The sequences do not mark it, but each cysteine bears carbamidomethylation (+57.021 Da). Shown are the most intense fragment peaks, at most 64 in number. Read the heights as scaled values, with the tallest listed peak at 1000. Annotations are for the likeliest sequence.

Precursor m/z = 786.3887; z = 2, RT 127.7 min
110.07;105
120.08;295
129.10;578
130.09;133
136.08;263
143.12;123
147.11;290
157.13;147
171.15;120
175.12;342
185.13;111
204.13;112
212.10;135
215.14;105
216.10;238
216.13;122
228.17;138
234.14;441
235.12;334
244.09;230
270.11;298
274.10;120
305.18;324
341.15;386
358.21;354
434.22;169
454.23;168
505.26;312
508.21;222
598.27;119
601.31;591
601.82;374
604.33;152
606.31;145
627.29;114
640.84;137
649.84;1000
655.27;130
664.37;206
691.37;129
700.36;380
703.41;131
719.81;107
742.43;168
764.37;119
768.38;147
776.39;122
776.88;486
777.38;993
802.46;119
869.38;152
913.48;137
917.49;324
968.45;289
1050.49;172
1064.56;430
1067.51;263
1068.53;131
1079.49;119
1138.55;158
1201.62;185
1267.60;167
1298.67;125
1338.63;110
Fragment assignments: y12++ at 649.84, precursor-H2O++ at 777.38, y11++ at 601.31, y1-H2O at 129.10, y2 at 234.14, y10 at 1064.56, y13++ at 700.36, internal-PH at 235.12, y3 at 305.18, y9 at 917.49, y5 at 505.26, F immonium at 120.08, y1 at 147.11, b9 at 968.45, b10 at 1067.51, b5 at 508.21, y11 at 1201.62, y4 at 434.22, b12 at 1267.60, b11 at 1138.55, y6 at 604.33, b8 at 869.38, y12-H2O++ at 640.84, y1-NH3 at 130.09, y12 at 1298.67, y2-H2O at 216.13, b3 at 274.10, y8 at 802.46, b13 at 1338.63, H immonium at 110.07
ID: GDTPHFDVVVAEASK
Estimated confidence: confident, 99%
Precursor error: +0.1 ppm | Intensity explained: 59% | Backbone bonds with an ion: 13 of 14 | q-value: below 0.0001 | Residues the ladder does not order: G1-D2

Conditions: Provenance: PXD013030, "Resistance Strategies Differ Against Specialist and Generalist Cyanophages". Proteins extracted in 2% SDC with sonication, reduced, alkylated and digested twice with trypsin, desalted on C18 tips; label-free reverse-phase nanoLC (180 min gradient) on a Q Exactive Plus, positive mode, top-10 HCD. Experimental condition: organism: Synechococcus; treatment: cyanophage infection. Proteins were proteolysed with trypsin. Peptide fragmentation: HCD.